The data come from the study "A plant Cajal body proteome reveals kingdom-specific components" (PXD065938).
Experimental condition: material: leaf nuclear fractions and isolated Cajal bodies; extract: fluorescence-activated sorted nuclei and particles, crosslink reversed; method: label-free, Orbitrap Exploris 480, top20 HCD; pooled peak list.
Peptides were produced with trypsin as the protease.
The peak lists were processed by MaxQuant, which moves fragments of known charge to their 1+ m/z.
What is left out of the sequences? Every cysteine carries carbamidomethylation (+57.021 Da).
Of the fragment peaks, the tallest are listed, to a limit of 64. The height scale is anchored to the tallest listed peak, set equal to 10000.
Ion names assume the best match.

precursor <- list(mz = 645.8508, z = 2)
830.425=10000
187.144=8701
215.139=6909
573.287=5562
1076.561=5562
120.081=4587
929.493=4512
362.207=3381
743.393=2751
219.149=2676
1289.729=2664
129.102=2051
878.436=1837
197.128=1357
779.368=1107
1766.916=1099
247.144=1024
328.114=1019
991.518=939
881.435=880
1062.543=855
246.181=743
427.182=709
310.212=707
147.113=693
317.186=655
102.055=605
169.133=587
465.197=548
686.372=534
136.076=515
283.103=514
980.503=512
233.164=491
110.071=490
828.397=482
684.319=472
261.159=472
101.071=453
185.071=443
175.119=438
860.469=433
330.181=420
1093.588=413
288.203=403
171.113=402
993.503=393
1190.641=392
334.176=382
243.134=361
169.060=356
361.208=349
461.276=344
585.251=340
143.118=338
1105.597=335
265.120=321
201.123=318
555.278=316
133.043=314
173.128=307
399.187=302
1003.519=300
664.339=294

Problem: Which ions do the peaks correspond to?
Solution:
imm(F): 120.081
y_1-H2O: 129.102
internal-GL-CO: 143.118
y_1: 147.113
internal-GL: 171.113
a_2: 187.144
b_2-H2O: 197.128
b_2: 215.139
internal-FV-CO: 219.149
internal-LF-CO: 233.164
y_2: 246.181
internal-FV: 247.144
internal-LF: 261.159
internal-PDD: 328.114
internal-FVS: 334.176
y_3: 361.208
b_3: 362.207
internal-PDDV: 427.182
b_4: 461.276
y_5-H2O: 555.278
y_5: 573.287
y_6: 686.372
y_7: 743.393
y_8: 830.425
y_9: 929.493
y_10: 1076.561

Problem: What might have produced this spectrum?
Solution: TLFVSGLPDDVK (prob. 99%)

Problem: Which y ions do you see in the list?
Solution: y1, y2, y3, y5, y6, y7, y8, y9 and y10.

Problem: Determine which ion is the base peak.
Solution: m/z: 830.425 | Ion: y_8 | Description: the last 8 residues (SGLPDDVK), charge 1+